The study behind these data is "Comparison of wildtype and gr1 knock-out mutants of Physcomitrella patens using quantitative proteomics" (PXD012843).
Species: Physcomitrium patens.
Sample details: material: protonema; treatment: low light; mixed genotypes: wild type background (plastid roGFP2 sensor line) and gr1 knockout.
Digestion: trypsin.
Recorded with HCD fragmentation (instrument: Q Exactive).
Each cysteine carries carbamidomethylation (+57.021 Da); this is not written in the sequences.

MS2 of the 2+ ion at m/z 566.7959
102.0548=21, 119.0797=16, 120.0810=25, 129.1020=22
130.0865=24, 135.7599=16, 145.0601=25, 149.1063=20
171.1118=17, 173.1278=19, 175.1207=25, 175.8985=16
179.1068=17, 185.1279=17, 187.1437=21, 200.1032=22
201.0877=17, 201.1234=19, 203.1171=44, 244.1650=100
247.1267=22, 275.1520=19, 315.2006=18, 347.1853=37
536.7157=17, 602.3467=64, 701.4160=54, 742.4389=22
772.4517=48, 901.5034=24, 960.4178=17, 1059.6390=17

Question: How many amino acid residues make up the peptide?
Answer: A total of 12 residues.

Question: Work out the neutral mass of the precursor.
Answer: Neutral mass = 2 × (m/z − 1.00728) = 1131.577 Da.

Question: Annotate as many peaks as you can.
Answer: imm E at 102.0548, y1-H2O at 129.1020, y1-NH3 at 130.0865, b2 at 145.0601, int AV at 171.1118, int SL-CO at 173.1278, int LA at 185.1279, int EA at 201.0877, int SL at 201.1234, y2 at 244.1650, y3 at 315.2006, y6 at 602.3467, y7 at 701.4160, y8 at 772.4517, y9 at 901.5034

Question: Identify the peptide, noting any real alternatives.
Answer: SGSEAVSSLAPK
Probability: 99%
Other candidates: nothing close

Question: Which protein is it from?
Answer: LysM domain-containing protein (PHYPA_008345, A0A2K1KDW3), residues 303 to 314.

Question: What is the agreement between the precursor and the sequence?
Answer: Error +0.1 ppm vs. calculated m/z 566.7959.